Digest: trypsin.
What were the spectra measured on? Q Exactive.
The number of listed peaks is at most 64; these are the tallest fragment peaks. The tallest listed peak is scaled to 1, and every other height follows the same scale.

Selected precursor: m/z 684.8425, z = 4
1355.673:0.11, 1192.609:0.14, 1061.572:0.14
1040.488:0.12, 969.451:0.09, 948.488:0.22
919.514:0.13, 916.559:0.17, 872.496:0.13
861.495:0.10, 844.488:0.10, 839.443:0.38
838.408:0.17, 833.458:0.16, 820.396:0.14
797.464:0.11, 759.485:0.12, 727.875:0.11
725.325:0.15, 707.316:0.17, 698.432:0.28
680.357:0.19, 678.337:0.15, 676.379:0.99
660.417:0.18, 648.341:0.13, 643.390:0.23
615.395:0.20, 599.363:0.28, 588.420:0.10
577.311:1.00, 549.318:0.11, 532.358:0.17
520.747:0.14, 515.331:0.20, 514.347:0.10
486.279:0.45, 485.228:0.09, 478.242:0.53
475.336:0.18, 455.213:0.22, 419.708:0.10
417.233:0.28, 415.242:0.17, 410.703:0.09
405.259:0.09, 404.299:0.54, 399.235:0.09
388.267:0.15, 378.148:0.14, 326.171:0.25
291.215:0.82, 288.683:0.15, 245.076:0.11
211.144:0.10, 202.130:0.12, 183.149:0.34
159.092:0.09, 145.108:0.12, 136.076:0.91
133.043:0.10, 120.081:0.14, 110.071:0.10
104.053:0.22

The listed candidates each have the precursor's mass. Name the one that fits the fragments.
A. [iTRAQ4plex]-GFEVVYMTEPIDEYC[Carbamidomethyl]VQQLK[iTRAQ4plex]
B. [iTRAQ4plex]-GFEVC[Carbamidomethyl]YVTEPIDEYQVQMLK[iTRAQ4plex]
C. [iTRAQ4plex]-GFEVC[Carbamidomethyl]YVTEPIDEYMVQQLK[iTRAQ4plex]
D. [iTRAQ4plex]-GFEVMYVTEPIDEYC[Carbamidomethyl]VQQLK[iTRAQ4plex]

Pick A, [iTRAQ4plex]-GFEVVYMTEPIDEYC[Carbamidomethyl]VQQLK[iTRAQ4plex]. How many b and y ions does each candidate match? 11 for A, 5 for B, 8 for C and 9 for D.

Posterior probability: 0.99
Ion assignments: 104.05 Imm-M, 120.08 Imm-F, 133.04 Imm-C(cam), 136.08 Imm-Y, 145.11 intact tag, 183.15 int PI-CO, 202.13 b1, 211.14 int PI, 245.08 int DE, 291.22 y1, 326.17 int PID, 404.30 y2, 455.21 int EPID, 478.24 b3, 514.35 y3-H2O, 515.33 y3-NH3, 532.36 y3, 549.32 a4, 577.31 b4, 643.39 y4-NH3, 660.42 y4, 676.38 b5, 759.49 y5, 839.44 b6, 919.51 y6